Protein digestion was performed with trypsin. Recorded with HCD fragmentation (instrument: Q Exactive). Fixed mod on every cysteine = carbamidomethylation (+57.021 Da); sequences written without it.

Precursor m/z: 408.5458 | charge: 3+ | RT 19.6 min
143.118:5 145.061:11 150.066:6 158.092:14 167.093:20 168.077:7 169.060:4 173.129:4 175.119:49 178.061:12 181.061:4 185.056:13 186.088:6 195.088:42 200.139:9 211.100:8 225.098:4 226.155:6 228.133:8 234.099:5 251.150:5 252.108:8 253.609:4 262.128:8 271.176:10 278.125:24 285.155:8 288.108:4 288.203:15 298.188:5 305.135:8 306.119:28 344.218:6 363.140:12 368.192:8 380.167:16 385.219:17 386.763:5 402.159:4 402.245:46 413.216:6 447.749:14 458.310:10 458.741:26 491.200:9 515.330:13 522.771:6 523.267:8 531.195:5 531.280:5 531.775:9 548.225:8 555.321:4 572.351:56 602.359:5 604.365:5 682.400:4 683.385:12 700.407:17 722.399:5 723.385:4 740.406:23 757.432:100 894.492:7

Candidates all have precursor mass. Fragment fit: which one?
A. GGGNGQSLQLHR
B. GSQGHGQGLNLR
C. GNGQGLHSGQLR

GSQGHGQGLNLR, option B.

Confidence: 99%
Fragment assignments:
- y1, 175.12
- y2, 288.20
- y3, 402.25
- y4, 515.33
- y5, 572.35
- y6, 700.41
- y7, 757.43
- y8, 894.49
- y8(2+), 447.75
- b2, 145.06
- y1-NH3, 158.09
- y2-NH3, 271.18
- y3-NH3, 385.22
- y5-NH3, 555.32
- y6-NH3, 683.39
- y7-NH3, 740.41
- y10-NH3(2+), 531.78
- b5-H2O(2+), 225.10
- b6-H2O(2+), 253.61
- GH-CO internal, 167.09
- QG internal, 186.09
- GH internal, 195.09
- LN-CO internal, 200.14
- LN internal, 228.13
- GHG internal, 252.11
- GLN internal, 285.16
- QGHG internal, 380.17
- QGLN internal, 413.22